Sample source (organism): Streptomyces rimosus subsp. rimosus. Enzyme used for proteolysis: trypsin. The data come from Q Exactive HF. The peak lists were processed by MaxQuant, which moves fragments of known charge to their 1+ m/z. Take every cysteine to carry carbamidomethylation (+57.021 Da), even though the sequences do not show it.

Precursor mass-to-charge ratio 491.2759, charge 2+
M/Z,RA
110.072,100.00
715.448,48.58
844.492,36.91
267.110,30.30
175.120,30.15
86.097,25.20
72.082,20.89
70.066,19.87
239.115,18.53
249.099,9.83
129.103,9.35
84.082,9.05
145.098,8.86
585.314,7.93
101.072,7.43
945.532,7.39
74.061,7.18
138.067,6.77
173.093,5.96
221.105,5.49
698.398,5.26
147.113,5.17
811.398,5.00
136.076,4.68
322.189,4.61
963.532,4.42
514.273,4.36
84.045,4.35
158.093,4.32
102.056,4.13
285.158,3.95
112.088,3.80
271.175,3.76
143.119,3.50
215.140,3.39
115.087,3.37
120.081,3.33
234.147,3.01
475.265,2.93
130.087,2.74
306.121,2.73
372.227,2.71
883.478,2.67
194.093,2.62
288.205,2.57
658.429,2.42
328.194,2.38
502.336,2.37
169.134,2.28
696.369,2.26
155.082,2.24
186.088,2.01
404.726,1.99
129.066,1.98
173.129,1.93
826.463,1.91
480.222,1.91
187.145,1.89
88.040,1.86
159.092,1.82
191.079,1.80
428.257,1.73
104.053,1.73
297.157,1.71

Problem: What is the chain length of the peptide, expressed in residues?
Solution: 9 residues in total.

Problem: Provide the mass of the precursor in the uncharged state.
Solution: 980.537 Da, found by subtracting 1.00728 from the m/z and multiplying the difference by 2.

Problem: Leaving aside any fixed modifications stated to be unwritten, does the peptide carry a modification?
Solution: No, none.

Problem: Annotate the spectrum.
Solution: imm V = 72.08; imm T = 74.06; imm E-H2O = 84.05; imm L/I = 86.10; imm E = 102.06; imm H = 110.07; imm R-NH3 = 112.09; y1-NH3 = 158.09; y1 = 175.12; int IT-CO = 187.15; b4++ = 191.08; int IT = 215.14; a2 = 239.12; b2-H2O = 249.10; b2 = 267.11; y2-NH3 = 271.18; y2 = 288.21; b6++ = 297.16; b3-H2O = 306.12; y3-NH3 = 372.23; b5 = 480.22; y4 = 502.34; y6 = 658.43; y7 = 715.45; y8 = 844.49

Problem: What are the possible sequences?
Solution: HEGGVITLR
Est. probability: 0.99

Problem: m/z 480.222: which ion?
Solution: Peak m/z 480.222 -> b5: the first 5 residues (HEGGV), charge 1+.

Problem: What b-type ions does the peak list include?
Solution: b2, b4, b5 and b6.